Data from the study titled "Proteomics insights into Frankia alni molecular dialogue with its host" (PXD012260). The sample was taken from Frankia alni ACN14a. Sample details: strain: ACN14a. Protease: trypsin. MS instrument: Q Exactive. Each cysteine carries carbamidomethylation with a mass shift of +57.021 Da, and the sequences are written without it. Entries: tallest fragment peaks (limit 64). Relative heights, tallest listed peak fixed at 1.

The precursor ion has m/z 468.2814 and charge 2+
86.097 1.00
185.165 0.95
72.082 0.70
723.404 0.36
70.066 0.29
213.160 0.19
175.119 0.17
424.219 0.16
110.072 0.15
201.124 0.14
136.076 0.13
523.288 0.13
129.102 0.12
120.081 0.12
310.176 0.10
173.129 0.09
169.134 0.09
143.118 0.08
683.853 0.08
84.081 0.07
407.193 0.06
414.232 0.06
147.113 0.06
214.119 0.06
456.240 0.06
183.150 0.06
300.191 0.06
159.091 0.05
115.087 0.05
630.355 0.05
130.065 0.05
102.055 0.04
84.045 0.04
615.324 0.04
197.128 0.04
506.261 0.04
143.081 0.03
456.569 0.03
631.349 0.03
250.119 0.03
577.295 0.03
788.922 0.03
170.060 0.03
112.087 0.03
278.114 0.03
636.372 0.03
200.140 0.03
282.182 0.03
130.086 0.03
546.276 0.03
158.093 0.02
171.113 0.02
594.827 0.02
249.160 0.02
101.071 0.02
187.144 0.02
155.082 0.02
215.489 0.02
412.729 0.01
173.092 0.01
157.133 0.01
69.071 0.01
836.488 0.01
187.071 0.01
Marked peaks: 86.097 is imm L/I, 185.165 is a2, 72.082 is imm V, 723.404 is y6, 213.160 is b2, 424.219 is y3, 201.124 is IS internal, 136.076 is imm Y, 523.288 is y4, 129.102 is y1-H2O, 310.176 is y2, 173.129 is IS-CO internal, 84.081 is imm K-NH3, 407.193 is y3-NH3, 414.232 is SIVN internal, 147.113 is y1, 214.119 is VN internal, 300.191 is b3, 506.261 is y4-NH3, 250.119 is NY-CO internal, 278.114 is NY internal, 636.372 is y5, 282.182 is b3-H2O, 130.086 is y1-NH3, 836.488 is y7
Putative IDs:
  VISIVNYK: confident
Mods: none
Monoisotopic mass: 934.5488 Da
Explained intensity: 70%
Bond coverage: 7 of 7
Neutral mass: 934.548 Da
Order not fixed by the main ion series: none